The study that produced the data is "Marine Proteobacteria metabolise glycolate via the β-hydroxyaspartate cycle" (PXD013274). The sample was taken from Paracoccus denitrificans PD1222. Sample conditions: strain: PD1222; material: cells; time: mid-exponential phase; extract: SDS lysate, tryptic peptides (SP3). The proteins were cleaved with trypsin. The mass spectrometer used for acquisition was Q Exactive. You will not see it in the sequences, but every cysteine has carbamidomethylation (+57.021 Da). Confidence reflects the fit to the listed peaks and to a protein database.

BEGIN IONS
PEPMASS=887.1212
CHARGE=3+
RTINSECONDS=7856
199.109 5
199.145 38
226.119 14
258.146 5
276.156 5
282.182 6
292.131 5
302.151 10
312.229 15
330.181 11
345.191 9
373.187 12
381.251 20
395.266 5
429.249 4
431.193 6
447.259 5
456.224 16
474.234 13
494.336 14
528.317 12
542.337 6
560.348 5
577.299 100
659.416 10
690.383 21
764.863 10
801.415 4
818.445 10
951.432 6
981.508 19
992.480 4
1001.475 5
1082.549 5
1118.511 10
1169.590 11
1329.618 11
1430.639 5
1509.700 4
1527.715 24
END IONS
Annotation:
y2+: 276.156
y5+: 577.299
y6+: 690.383
y7+: 818.445
y8+: 981.508
y9+: 1082.549
y10+: 1169.590
y11+: 1329.618
y13+: 1527.715
b2+: 199.145
b3+: 312.229
b6+: 659.416
y2-H2O+: 258.146
y7-NH3+: 801.415
y13-H2O+: 1509.700
b5-H2O+: 528.317
TP internal: 199.109
PGA internal: 226.119
YQ internal: 292.131
PGF internal: 302.151
PGAF internal: 373.187
PGFE internal: 431.193
VLFS internal: 447.259
PGAFT internal: 474.234
Top hit: VVLFSLPGAFTPTCSTYQLPGFEK [99%]
Chemical formula: C125H187N27O35S
Taxon: Paracoccus denitrificans
Observed mass: 2658.342 Da